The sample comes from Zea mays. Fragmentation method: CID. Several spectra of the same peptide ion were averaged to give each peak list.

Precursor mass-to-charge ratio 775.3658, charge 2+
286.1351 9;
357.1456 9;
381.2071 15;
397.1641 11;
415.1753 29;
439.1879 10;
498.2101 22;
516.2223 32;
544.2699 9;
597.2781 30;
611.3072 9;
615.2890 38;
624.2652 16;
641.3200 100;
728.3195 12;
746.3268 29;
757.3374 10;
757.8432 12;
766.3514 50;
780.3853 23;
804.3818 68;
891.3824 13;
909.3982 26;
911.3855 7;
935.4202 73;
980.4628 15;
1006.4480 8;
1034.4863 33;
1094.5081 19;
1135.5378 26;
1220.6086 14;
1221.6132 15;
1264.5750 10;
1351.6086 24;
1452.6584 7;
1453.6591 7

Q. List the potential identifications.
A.
1. PTSETVMYPYFSK [0.99]

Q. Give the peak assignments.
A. 381.2071 y3, 544.2699 y4, 641.3200 y5, 804.3818 y6, 935.4202 y7, 1034.4863 y8, 1135.5378 y9, 1264.5750 y10, 1351.6086 y11, 1452.6584 y12, 286.1351 b3, 415.1753 b4, 516.2223 b5, 615.2890 b6, 746.3268 b7, 909.3982 b8, 1006.4480 b9, 397.1641 b4-H2O, 498.2101 b5-H2O, 597.2781 b6-H2O, 728.3195 b7-H2O, 891.3824 b8-H2O, 766.3514 p-H2O 2+, 1453.6591 y12 iso1